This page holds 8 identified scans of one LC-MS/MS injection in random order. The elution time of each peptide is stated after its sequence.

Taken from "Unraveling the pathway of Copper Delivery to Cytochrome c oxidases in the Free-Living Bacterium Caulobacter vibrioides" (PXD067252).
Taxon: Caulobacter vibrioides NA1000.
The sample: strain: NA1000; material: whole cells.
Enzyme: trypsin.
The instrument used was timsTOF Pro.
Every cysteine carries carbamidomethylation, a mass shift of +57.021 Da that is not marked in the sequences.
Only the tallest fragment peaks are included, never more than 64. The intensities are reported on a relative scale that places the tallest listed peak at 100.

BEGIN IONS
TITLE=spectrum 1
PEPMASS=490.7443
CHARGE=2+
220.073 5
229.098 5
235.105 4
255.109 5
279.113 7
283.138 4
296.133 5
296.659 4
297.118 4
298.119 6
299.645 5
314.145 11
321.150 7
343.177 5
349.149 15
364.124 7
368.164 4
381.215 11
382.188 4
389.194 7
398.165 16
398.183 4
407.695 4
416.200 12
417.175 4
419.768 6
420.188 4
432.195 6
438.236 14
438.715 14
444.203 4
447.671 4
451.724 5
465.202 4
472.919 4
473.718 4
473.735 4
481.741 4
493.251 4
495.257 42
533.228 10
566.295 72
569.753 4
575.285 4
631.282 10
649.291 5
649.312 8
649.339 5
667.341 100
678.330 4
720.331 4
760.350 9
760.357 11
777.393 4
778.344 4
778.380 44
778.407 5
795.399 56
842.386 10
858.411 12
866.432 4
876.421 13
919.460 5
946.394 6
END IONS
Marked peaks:
  381.22 y3
  438.24 y4
  495.26 y5
  566.30 y6
  667.34 y7
  795.40 y8
  866.43 y9
  314.15 b3
  649.34 y7-18
  777.39 y8-18
  778.38 y8-17
  389.19 y8-18^2
  296.13 b3-18
  297.12 b3-17
  398.17 b4-17
  481.74 p-18^2
  235.11 internal YA
  349.15 internal AGGY
Candidate peptides:
1. NAQTAGGYAK (secure, 99%)
tR = 12.0 min

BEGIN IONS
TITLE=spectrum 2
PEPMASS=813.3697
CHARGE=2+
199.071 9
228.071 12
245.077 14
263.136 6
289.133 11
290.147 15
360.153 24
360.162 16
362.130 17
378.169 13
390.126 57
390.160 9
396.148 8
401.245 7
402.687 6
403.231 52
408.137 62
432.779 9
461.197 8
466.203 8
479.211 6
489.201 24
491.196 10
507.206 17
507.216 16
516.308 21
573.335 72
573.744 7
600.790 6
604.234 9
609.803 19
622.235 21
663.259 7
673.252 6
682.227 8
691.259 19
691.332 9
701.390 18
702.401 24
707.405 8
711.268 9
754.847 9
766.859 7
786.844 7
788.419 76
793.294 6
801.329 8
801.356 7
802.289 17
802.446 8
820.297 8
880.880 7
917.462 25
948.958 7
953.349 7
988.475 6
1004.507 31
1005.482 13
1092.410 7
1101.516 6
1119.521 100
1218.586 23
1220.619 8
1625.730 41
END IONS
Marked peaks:
  290.15 y2
  403.23 y3
  516.31 y4
  573.34 y5
  701.39 y6
  788.42 y7
  917.46 y8
  1004.51 y9
  1119.52 y10
  1218.59 y11
  609.80 y11^2
  691.33 y12^2
  245.08 b2
  408.14 b3
  507.21 b4
  622.24 b5
  1101.52 y10-18
  600.79 y11-18^2
  390.13 b3-18
  489.20 b4-18
  604.23 b5-18
  691.26 b6-18
  820.30 b7-18
  1092.41 b10-18
  479.21 a4
  1625.73 p
  263.14 internal YV
Candidate peptides:
1. EDYVDSESQGLLDR (secure, 99%)
tR = 33.0 min

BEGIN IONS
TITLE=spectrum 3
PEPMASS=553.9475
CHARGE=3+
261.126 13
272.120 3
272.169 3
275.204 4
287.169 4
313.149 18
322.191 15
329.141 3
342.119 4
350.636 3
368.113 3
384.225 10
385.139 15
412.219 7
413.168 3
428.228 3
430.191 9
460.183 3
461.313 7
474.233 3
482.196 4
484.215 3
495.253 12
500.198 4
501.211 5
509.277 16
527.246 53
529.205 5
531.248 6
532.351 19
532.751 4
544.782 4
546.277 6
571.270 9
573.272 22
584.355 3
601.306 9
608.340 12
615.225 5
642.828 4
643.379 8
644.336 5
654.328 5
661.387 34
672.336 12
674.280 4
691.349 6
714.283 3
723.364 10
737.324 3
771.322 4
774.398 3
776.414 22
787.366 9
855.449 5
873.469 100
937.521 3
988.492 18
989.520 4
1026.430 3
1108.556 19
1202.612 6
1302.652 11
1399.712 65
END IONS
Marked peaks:
  275.20 y2
  461.31 y4
  532.35 y5
  661.39 y6
  776.41 y7
  873.47 y8
  988.49 y9
  601.31 y12^2
  1302.65 y13
  1399.71 y14
  261.13 b2
  573.27 b6
  672.34 b7
  787.37 b8
  643.38 y6-18
  322.19 y6-18^2
  855.45 y8-18
  428.23 y8-18^2
  642.83 y13-18^2
  691.35 y14-18^2
  608.34 b7-64
  654.33 b7-18
  723.36 b8-64
  313.15 internal PTGG
  412.22 internal PTGGV
  413.17 internal PDEA
  500.20 internal PDEAS
  527.25 internal PTGGVD
Candidate peptides:
1. IM[Oxidation]PTGGVDPDEASVKK (secure, 99%)
tR = 21.7 min

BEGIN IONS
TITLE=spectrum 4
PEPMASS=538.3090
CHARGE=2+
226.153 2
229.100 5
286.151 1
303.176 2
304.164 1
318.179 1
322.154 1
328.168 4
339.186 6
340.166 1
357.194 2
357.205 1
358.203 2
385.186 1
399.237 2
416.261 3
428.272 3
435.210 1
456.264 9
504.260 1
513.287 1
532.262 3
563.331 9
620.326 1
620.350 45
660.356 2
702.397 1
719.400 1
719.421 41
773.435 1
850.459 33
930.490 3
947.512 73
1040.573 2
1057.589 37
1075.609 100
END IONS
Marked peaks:
  303.18 y3
  416.26 y4
  563.33 y5
  620.35 y6
  719.42 y7
  850.46 y8
  947.51 y9
  226.15 b2
  357.19 b3
  456.26 b4
  513.29 b5
  660.36 b6
  773.44 b7
  286.15 y3-17
  399.24 y4-17
  702.40 y7-17
  930.49 y9-17
  339.19 b3-18
  340.17 b3-17
  428.27 a4
  1075.61 p
  229.10 internal PM
  304.16 internal VGF
  318.18 internal GFI
  328.17 internal PMV
  532.26 internal PMVGF
Candidate peptides:
1. KPMVGFIAGR (secure, 99%)
tR = 28.4 min

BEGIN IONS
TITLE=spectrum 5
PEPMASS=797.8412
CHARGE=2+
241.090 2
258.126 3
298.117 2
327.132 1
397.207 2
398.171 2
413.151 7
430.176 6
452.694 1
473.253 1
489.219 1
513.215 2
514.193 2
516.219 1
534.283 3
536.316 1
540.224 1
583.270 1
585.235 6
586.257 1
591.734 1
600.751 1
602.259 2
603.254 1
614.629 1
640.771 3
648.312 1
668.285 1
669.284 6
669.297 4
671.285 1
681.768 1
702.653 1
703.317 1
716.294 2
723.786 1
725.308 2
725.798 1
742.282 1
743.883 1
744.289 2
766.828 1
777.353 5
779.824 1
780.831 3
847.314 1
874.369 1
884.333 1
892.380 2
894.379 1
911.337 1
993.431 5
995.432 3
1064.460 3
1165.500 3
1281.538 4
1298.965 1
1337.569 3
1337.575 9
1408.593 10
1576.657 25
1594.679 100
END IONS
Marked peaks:
  397.21 y3
  648.31 y5
  777.35 y6
  892.38 y7
  993.43 y8
  1064.46 y9
  1165.50 y10
  583.27 y10^2
  640.77 y11^2
  1337.57 y12
  669.28 y12^2
  1408.59 y13
  258.13 b2
  430.18 b4
  602.26 b6
  703.32 b7
  874.37 y7-18
  513.22 b5-18
  1594.68 p
Candidate peptides:
1. WAGDTATDENHYSK (secure, 99%)
tR = 18.2 min

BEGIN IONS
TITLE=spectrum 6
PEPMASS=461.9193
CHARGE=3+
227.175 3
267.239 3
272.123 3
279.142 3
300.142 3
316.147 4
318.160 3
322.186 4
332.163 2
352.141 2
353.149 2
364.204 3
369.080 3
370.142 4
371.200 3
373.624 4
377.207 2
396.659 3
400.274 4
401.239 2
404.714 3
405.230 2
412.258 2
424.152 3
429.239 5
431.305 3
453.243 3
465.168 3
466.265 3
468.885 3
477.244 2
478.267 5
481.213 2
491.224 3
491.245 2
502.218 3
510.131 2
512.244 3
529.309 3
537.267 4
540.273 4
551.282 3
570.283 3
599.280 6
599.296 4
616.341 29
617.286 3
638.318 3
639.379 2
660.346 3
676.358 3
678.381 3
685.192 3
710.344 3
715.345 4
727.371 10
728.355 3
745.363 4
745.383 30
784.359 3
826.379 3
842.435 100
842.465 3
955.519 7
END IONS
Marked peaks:
  529.31 y4
  616.34 y5
  745.38 y6
  842.44 y7
  955.52 y8
  478.27 y8^2
  227.18 b2
  429.24 b4
  727.37 y6-18
  728.36 y6-17
  570.28 y10-18^2
  401.24 a4
  316.15 internal LSD
  599.28 internal PESER
Candidate peptides:
1. LLSDIPESERPK (secure, 99%)
tR = 25.7 min

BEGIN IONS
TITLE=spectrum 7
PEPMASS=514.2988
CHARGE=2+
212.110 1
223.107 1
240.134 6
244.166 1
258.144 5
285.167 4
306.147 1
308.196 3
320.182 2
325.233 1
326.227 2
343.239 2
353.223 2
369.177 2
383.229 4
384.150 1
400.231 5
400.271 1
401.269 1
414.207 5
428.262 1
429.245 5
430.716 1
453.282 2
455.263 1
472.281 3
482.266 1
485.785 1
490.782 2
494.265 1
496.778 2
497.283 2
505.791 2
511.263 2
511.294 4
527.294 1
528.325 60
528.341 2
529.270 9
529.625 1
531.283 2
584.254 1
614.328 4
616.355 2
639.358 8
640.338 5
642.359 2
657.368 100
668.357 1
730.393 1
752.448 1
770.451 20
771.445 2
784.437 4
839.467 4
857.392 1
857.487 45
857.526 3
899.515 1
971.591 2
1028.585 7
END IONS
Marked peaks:
  244.17 y2
  400.27 y3
  528.33 y5
  657.37 y6
  770.45 y7
  857.49 y8
  429.25 y8^2
  485.79 y9^2
  258.14 b3
  784.44 b8
  511.29 y5-17
  639.36 y6-18
  640.34 y6-17
  320.18 y6-18^2
  752.45 y7-18
  839.47 y8-18
  240.13 b3-18
  482.27 b5-18
  285.17 internal GAR
  414.21 internal EGAR
Candidate peptides:
1. GLSIEGARPK (secure, 99%)
tR = 21.3 min

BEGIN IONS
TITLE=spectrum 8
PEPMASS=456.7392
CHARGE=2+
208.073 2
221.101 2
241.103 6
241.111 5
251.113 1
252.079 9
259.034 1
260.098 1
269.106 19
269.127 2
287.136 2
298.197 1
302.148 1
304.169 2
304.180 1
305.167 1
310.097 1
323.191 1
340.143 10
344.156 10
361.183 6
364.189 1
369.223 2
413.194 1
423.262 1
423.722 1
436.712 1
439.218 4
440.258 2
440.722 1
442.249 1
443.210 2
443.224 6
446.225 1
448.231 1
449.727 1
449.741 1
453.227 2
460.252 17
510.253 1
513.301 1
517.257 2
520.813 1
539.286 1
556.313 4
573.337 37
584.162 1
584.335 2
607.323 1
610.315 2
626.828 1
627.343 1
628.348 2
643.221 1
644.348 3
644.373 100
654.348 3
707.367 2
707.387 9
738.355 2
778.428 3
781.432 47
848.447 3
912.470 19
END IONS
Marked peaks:
  361.18 y3
  460.25 y4
  573.34 y5
  644.37 y6
  781.43 y7
  269.11 b2
  340.14 b3
  453.23 b4
  305.17 b6^2
  738.36 b7
  287.14 y2-17
  344.16 y3-17
  443.22 y4-17
  556.31 y5-17
  627.34 y6-17
  241.11 a2
  448.23 p-17^2
  912.47 p
Candidate peptides:
1. MHALVGER (secure, 99%)
tR = 17.8 min